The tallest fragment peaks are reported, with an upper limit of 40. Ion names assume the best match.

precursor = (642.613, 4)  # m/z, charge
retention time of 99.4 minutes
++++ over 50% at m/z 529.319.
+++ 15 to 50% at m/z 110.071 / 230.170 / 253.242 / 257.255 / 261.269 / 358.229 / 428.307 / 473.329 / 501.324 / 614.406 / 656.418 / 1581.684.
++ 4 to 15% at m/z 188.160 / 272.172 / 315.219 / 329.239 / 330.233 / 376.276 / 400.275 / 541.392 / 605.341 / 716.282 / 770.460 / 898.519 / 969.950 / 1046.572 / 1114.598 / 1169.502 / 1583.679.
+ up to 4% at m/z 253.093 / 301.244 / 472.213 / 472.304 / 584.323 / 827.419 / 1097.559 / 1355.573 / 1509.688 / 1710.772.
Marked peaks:
| m/z | ion |
|---|---|
| 376.28 | y1 |
| 473.33 | y2 |
| 329.24 | b1 |
| 428.31 | b2 |
| 541.39 | b3 |
| 656.42 | b4 |
| 770.46 | b5 |
| 898.52 | b6 |
| 1114.60 | b8 |
| 1097.56 | b8-NH3 |
| 301.24 | a1 |
| 110.07 | imm H |
| 230.17 | intact tag |
Peptide: [TMT6plex]-VVLDNQTDHLDEEK[TMT6plex]PK[TMT6plex]
Estimated probability: 0.99
Modified residues: a TMT 6/10/11-plex tag on the N-terminus, a TMT 6/10/11-plex tag on K14 and a TMT 6/10/11-plex tag on K16
Molecular formula: C104[13C]12H190N25[15N]3O36
Cleavages seen: 9 of 15
Organism: Mytilus galloprovincialis
Precursor neutral mass: 2566.423 Da
Order not shown by the fragments: T7-D8, H9-K14

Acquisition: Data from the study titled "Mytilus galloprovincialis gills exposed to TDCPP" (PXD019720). Taxon: Mytilus galloprovincialis. Sample details: run type: fraction series; material: gills; mixed conditions: control, solvent control (acetone) and TDCPP 10 µg/L at 7 and 28 days; extract: high pH reversed-phase peptide fraction; fraction: fraction 3. The enzyme used for digestion was trypsin. The data come from LTQ Orbitrap Elite.